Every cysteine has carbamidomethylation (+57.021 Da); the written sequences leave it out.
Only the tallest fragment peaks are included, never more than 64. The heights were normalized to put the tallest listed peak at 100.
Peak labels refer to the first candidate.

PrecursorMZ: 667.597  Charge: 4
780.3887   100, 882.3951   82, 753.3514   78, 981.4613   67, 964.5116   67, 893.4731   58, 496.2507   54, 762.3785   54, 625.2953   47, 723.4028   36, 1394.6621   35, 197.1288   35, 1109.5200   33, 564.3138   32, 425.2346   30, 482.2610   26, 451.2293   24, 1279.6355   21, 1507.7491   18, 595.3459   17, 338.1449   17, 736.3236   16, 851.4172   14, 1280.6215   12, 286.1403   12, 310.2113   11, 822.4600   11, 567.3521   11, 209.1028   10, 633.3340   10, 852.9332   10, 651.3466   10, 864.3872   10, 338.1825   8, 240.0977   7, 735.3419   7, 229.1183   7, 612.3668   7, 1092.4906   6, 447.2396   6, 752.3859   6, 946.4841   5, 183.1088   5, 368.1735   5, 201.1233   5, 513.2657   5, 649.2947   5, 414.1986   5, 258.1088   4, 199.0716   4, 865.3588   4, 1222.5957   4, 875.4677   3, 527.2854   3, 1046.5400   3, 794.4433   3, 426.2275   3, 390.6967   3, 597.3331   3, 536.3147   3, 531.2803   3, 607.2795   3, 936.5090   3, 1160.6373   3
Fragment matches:
338.1825 y2 +YR
496.2507 y4 +AS
625.2953 y5 +E
753.3514 y6 +Q
882.3951 y7 +E
981.4613 y8 +V
1109.5200 y9 +Q
1222.5957 y10 +L
1279.6355 y11 +G
1394.6621 y12 +D
1507.7491 y13 +I
209.1028 b2 +AH
338.1449 b3 +E
451.2293 b4 +I
564.3138 b5 +L
651.3466 b6 +S
780.3887 b7 +E
390.6967 b7^2
893.4731 b8 +L
447.2396 b8^2
964.5116 b9 +A
531.2803 b10^2 +P
1160.6373 b11 +V
607.2795 y5-18
735.3419 y6-18
736.3236 y6-17
368.1735 y6-18^2
864.3872 y7-18
865.3588 y7-17
1092.4906 y9-17
633.3340 b6-18
762.3785 b7-18
875.4677 b8-18
936.5090 a9
197.1288 int(PV)
201.1233 int(LS)
229.1183 int(ID)
240.0977 int(EQ-18)
258.1088 int(EQ)
286.1403 int(IDG)
310.2113 int(PVI)
414.1986 int(DGLQ)
482.2610 int(PVIDG)
595.3459 int(PVIDGL)
Plausible peptides:
- AHEILSELAPVIDGLQVEQEASYR - 0.99
Modified residues: none
Elemental formula: C117H187N31O40
Monoisotopic mass: 2666.3552 Da
Share of listed intensity explained: 85%
Bonds covered: 20 of 23
Protein: BAR domain-containing protein (SMACR_12585, A0A8S9A0N5)
Location: 290-313
Species: Sordaria macrospora

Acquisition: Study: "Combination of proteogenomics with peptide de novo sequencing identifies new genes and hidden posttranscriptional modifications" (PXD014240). The sample is from Sordaria macrospora. Sample conditions: strain: R19027 (wild type); genotype: wild type; genome: PRJNA391581; material: mycelium; time: 7 days; medium: BMM liquid medium; method: trypsin digestion, pH 8. Enzyme used for proteolysis: trypsin.